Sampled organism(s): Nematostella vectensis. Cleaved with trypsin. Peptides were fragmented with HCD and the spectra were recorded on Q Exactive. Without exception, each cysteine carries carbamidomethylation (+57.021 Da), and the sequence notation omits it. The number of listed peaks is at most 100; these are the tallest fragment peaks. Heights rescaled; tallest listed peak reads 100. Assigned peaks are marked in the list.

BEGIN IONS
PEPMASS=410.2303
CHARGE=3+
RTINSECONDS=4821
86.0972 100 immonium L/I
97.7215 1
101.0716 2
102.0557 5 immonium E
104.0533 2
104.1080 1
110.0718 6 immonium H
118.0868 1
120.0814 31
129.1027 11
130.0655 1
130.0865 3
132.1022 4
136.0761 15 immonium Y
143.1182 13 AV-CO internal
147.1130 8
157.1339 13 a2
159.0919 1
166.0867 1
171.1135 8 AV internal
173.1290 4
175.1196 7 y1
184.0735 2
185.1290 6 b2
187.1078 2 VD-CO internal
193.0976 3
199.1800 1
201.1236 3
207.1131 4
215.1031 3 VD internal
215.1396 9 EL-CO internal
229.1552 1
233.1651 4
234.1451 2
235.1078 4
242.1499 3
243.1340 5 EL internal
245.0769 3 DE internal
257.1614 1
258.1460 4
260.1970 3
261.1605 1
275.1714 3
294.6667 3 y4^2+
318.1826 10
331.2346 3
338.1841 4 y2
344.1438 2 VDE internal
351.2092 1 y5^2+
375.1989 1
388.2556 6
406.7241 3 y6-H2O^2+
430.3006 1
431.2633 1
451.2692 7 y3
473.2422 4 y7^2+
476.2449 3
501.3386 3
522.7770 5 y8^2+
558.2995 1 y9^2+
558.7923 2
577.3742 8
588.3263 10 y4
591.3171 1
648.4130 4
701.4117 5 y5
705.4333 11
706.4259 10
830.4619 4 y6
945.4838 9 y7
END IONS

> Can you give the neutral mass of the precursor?
1227.669 Da = 3 × (m/z − 1.00728).

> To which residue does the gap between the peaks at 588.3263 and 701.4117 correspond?
Observed 113.0854, residue mass 113.0841, matched to leucine or isoleucine (L/I).

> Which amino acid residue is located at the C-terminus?
Arginine, R.

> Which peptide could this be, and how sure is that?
{"LAVDELHIYR": "very high"}

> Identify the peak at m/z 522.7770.
mz=522.7770; ion=y8^2+; description=the last 8 residues (VDELHIYR), charge 2+

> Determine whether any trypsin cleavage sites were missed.
Missed sites: 0.

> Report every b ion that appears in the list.
b2.